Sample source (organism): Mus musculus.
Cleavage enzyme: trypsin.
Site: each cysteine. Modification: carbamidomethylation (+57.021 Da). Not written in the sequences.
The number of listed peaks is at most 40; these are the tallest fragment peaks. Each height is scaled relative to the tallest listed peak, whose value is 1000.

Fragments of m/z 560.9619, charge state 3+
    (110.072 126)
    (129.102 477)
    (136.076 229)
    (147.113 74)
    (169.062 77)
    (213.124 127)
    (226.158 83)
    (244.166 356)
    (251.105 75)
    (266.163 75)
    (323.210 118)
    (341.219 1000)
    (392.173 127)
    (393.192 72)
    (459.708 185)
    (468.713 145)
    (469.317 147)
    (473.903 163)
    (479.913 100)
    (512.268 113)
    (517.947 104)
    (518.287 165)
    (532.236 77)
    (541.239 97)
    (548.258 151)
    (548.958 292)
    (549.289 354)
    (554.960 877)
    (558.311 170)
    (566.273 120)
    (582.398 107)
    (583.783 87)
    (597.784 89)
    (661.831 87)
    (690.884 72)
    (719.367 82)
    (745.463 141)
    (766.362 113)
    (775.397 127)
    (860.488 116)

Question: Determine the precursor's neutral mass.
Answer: Multiplying (m/z − 1.00728) by 3 gives a neutral mass of 1679.864 Da.

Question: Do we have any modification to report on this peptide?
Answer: No, nothing to report.

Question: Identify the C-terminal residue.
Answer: K, that is, lysine.

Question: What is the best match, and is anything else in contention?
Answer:
* EGNHKPGTDYLKPPK	confident

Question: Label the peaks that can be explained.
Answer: 110.072: immonium H, 129.102: y1-H2O+, 136.076: immonium Y, 147.113: y1+, 169.062: b2-H2O+, 226.158: y2-H2O+, 244.166: y2+, 266.163: internal-HK, 323.210: y3-H2O+, 341.219: y3+, 459.708: b9-H2O++, 468.713: b9++, 469.317: y4+, 517.947: y14+++, 518.287: y14+++ 13C, 541.239: b10-H2O++, 548.258: b5-H2O+, 554.960: parent-H2O+++, 558.311: y10++, 566.273: b5+, 582.398: y5+, 597.784: b11-H2O++, 661.831: b12-H2O++, 690.884: y12++, 719.367: b13++, 745.463: y6+, 860.488: y7+